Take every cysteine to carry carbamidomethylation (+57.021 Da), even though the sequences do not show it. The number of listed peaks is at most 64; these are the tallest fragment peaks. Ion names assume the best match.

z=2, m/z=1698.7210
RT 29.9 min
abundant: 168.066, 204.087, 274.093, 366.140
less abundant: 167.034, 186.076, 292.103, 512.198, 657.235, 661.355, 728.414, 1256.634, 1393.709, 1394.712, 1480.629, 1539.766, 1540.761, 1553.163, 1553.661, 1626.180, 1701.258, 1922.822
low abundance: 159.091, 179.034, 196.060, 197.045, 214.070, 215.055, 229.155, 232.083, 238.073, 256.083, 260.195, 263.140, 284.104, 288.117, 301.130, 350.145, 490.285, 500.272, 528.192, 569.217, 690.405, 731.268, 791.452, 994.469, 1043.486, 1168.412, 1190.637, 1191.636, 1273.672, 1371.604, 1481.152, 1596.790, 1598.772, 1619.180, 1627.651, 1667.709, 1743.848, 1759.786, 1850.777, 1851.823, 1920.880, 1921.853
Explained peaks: 260.195 is y(2) +LK, 490.285 is y(4) +ET, 690.405 is y(6) +SL, 791.452 is y(7) +T, 301.130 is b(2) +WN, 284.104 is b(2)-NH3, 168.066 is HexNAc-2H2O oxonium, 186.076 is HexNAc-H2O oxonium, 204.087 is HexNAc oxonium, 274.093 is NeuAc-H2O oxonium, 292.103 is NeuAc oxonium, 366.140 is HexHexNAc oxonium, 512.198 is HexHexNAcFuc oxonium, 528.192 is Hex2HexNAc oxonium, 657.235 is HexHexNAcNeuAc oxonium, 1190.637 is Y0, 1393.709 is Y1, 1539.766 is Y1+Fuc, 1596.790 is Y2, 159.091 is imm(W), 1191.636 is Y0 M+1, 1394.712 is Y1 M+1, 1540.761 is Y1+Fuc M+1
Peptide candidates:
#1 WNVTSLETLK, glycosylated (about 2206 Da of glycan, composition uncertain), probability 0.90
Measured neutral mass: 3395.427 Da

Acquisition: The origin of the sample is Homo sapiens. Sample conditions: extract: anti-MSLN affinity-purified shed MSLN, trypsin digest; fraction: fraction 3. The protease here was trypsin. Mass spectrometer used: Orbitrap Fusion.